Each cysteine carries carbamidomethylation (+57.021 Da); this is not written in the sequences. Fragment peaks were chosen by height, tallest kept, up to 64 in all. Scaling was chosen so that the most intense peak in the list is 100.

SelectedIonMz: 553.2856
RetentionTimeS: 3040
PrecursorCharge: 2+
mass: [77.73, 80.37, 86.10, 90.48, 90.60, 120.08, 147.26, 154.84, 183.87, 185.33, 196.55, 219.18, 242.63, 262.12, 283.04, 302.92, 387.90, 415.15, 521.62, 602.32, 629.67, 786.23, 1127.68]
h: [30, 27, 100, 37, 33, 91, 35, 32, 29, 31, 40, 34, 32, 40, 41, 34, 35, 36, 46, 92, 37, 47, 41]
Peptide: FNEILAENR
Reliability: 0.90
Modified residues: none
Matched intensity: 32%
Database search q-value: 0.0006
Source protein: 5-demethoxyubiquinone hydroxylase, mitochondrial (COQ7, A0A2D1CH66)
Species: Sparus aurata
Residues the ladder does not order: F1-N2, E3-I4, L5-R9
What each peak is: imm(L/I) (86.10), imm(F) (120.08), b2 (262.12), y5 (602.32)

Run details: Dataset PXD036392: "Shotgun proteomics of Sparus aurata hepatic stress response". The sample was taken from Sparus aurata. Sample details: material: liver; trial: overcrowding; time: 54 days. The protease here was trypsin. The spectra were recorded on Q Exactive.